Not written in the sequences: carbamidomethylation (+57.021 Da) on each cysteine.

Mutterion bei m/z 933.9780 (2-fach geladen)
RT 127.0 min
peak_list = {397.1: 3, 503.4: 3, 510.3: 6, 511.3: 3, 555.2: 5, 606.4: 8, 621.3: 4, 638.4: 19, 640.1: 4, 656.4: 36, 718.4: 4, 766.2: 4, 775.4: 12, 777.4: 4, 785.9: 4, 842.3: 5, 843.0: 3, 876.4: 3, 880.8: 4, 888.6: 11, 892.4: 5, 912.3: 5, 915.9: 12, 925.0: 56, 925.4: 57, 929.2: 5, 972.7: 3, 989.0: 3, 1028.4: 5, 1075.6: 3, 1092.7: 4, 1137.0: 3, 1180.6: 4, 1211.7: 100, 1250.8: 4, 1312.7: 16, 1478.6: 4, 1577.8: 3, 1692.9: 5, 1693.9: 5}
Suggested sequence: IALEQTPPELSADIVDR (confidence 99%)
Chemical formula: C81H135N21O29; Intensity explained: 65%; Backbone bonds with an ion: 8 of 16; Protein: Cell shape-determining protein MreB (mreB, S7TQ20); Location: 275-291; Observed mass: 1865.941 Da
Annotated peaks:
606.4: y11 2+
638.4: b6-H2O
656.4: b6
775.4: y7
842.3: y15 2+
888.6: y8
925.4: parent-H2O 2+
1075.6: b10-NH3
1092.7: b10
1211.7: y11
1250.8: b12
1312.7: y12
1577.8: b15
1692.9: b16
1693.9: b16 isotope

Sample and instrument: Derived from Desulfococcus multivorans DSM 2059. Sample conditions: strain: 1be1 (DSM 2059); material: cells; extract: whole-cell lysate, tryptic digest (soluble proteins, shotgun). The digesting enzyme was trypsin. Source instrument: Bruker Daltonics amaZon series. MS2 resolution: low (0.5 m/z tolerance).